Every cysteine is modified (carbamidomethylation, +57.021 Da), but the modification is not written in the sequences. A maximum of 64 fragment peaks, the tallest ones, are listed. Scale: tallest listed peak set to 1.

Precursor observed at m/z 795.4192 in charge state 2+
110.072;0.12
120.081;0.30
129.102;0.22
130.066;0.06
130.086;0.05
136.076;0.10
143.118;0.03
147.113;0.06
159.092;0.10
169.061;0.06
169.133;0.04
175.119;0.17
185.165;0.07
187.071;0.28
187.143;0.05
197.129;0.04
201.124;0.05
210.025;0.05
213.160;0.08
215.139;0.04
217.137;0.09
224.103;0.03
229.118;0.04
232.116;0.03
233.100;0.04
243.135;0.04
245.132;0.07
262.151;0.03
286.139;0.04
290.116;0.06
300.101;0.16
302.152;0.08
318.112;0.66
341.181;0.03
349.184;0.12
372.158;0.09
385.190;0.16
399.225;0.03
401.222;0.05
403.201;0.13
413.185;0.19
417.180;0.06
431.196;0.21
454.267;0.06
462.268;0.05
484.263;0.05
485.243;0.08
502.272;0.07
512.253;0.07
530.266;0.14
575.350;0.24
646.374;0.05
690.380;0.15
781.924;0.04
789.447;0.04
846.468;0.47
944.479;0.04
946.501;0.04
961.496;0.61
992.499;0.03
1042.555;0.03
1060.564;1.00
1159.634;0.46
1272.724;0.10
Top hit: EGMLVVN(+0.98)GVDLLSSR [99%]
Elemental formula: C67H116N18O24S
Theoretical neutral mass: 1588.8131 Da
Error: +6.8 ppm
Intensity explained: 73%
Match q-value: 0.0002
Protein match: Protein-glutamine gamma-glutamyltransferase K (TGM1, P22735)
Residues: 107-121
Species: Homo sapiens
Fragment ions:
110.072;0.12 (unknown)
120.081;0.30 (unknown)
129.102;0.22 (unknown)
130.066;0.06 (unknown)
130.086;0.05 (unknown)
136.076;0.10 (unknown)
143.118;0.03 (unknown)
147.113;0.06 (unknown)
159.092;0.10 (unknown)
169.061;0.06 (b2-H2O)
169.133;0.04 (unknown)
175.119;0.17 (y1)
185.165;0.07 (int. LV-CO)
187.071;0.28 (b2)
187.143;0.05 (unknown)
197.129;0.04 (unknown)
201.124;0.05 (int. LS)
210.025;0.05 (unknown)
213.160;0.08 (int. LV)
215.139;0.04 (unknown)
217.137;0.09 (int. ML-CO)
224.103;0.03 (unknown)
229.118;0.04 (int. DL)
232.116;0.03 (unknown)
233.100;0.04 (unknown)
243.135;0.04 (unknown)
245.132;0.07 (int. ML)
262.151;0.03 (y2)
286.139;0.04 (unknown)
290.116;0.06 (a3)
300.101;0.16 (b3-H2O)
302.152;0.08 (int. GML)
318.112;0.66 (b3)
341.181;0.03 (unknown)
349.184;0.12 (y3)
372.158;0.09 (unknown)
385.190;0.16 (unknown)
399.225;0.03 (unknown)
401.222;0.05 (int. GMLV)
403.201;0.13 (a4)
413.185;0.19 (b4-H2O)
417.180;0.06 (unknown)
431.196;0.21 (b4)
454.267;0.06 (unknown)
462.268;0.05 (y4)
484.263;0.05 (unknown)
485.243;0.08 (unknown)
502.272;0.07 (a5)
512.253;0.07 (b5-H2O)
530.266;0.14 (b5)
575.350;0.24 (y5)
646.374;0.05 (unknown)
690.380;0.15 (y6)
781.924;0.04 (unknown)
789.447;0.04 (y7)
846.468;0.47 (y8)
944.479;0.04 (unknown)
946.501;0.04 (unknown)
961.496;0.61 (y9)
992.499;0.03 (unknown)
1042.555;0.03 (y10-H2O)
1060.564;1.00 (y10)
1159.634;0.46 (y11)
1272.724;0.10 (y12)

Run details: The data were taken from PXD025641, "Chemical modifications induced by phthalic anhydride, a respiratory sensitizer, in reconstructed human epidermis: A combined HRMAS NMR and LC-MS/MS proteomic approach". The sample material stems from Homo sapiens. Sample conditions: material: reconstructed human epidermis; treatment: phthalic anhydride (13C). Protein digestion was performed with trypsin. Mass spectrometer used: Q Exactive HF.